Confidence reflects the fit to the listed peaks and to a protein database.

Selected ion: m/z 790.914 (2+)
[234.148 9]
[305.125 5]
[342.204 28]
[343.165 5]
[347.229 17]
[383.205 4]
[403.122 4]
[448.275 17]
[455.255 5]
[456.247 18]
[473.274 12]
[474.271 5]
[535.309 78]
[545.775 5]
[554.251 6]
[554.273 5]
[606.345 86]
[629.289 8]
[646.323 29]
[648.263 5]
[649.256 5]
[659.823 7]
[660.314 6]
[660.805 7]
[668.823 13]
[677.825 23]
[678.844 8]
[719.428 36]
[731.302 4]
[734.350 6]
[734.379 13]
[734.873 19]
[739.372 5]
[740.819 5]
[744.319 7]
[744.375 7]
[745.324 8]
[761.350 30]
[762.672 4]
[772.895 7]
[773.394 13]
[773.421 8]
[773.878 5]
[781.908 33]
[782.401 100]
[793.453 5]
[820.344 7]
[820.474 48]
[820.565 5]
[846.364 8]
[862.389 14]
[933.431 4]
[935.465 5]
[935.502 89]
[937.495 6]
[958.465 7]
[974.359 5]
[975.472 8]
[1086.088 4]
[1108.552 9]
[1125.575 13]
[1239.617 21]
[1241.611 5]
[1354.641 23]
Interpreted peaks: 234.148 is y2 +SK; 347.229 is y3 +L; 448.275 is y4 +T; 535.309 is y5 +S; 606.345 is y6 +A; 719.428 is y7 +L; 820.474 is y8 +T; 935.502 is y9 +D; 1125.575 is y10 +W[Trp->Kynurenin]; 1239.617 is y11 +N; 1354.641 is y12 +D; 677.825 is y12^2; 734.379 is y13^2 +L; 342.204 is b3 +LLD; 456.247 is b4 +N; 646.323 is b5 +W[Trp->Kynurenin]; 761.350 is b6 +D; 862.389 is b7 +T; 975.472 is b8 +L; 1108.552 is y10-17; 668.823 is y12-18^2; 629.289 is b5-17; 744.319 is b6-17; 958.465 is b8-17; 781.908 is p-18^2; 782.401 is p-17^2; 305.125 is int. NW[Trp->Kynurenin]
Interpretation: LLDNW[Trp->Kynurenin]DTLASTLSK
Probability: 90%
Alternative assignments: n/a
Mods: oxidation to kynurenine on W5
Theoretical neutral mass: 1579.8094 Da
Bond coverage: 12 of 13
Precursor neutral mass: 1579.813 Da

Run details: The sample originates from Bos taurus. Sample details: material: feces; setting: rewilded free-ranging herd, forest and coastal foraging; extract: microbial cell protein, in-gel tryptic digest. Proteolysis: trypsin. Run on timsTOF Pro.